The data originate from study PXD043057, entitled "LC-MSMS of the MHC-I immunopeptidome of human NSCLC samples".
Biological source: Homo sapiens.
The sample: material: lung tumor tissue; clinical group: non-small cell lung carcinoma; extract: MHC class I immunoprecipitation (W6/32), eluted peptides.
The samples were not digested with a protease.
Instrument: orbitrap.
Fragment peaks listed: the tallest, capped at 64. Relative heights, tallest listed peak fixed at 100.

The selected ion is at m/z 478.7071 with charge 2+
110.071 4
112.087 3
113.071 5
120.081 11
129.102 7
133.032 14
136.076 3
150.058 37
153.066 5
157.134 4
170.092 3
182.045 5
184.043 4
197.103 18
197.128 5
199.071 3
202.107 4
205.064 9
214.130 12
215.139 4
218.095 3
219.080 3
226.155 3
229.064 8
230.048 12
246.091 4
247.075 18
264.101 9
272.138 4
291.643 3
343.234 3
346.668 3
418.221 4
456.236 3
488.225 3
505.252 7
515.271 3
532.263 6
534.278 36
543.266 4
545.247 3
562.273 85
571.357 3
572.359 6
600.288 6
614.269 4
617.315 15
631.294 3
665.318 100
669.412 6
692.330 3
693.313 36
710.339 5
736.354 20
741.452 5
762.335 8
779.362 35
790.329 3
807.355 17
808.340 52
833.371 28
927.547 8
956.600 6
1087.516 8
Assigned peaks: y1 150.058 | y2 264.101 | b2 214.130 | b4 418.221 | b5 505.252 | b6 562.273 | b7 693.313 | b8 807.355 | y2-H2O 246.091 | y2-NH3 247.075 | b2-NH3 197.103 | b5-NH3 488.225 | b6-NH3 545.247 | b8-NH3 790.329 | a6 534.278 | a7 665.318 | a8 779.362 | R-NH3 immonium 112.087 | F immonium 120.081
Likeliest peptide: GRFGSGMNM (high)
PTMs: none; Monoisotopic mass: 955.4004 Da; Precursor error: -0.8 ppm; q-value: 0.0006; Precursor neutral mass: 955.400 Da; Order taken from the database: G1-R2, F3-G4